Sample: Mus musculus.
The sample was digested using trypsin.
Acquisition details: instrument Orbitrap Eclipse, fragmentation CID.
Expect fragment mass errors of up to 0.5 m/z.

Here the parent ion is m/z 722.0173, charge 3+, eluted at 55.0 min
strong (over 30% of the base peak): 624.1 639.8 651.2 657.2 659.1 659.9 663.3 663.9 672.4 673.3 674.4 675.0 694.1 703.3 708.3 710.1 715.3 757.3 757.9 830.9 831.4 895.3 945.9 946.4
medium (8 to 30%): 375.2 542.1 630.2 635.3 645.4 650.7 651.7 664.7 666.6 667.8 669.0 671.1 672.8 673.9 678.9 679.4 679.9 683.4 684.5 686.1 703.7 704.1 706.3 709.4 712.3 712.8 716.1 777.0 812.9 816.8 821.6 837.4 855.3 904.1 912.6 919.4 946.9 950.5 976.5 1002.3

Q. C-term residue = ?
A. The residue is arginine (R).

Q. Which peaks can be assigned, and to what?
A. [(375.2, "y3"), (651.2, "y5"), (672.4, "b12(2+)"), (673.9, "y12(2+)"), (708.3, "y6"), (709.4, "y6 isotope"), (715.3, "b6"), (757.3, "b14(2+)"), (830.9, "b15(2+)"), (895.3, "b16(2+)"), (946.4, "b17(2+)"), (950.5, "y8"), (1002.3, "b9")]

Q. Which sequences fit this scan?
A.
1. HEFTAECPSVLELGFETVR	99%

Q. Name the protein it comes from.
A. Beta-crystallin A4 (Cryba4, Q9JJV0), residues 27 to 45.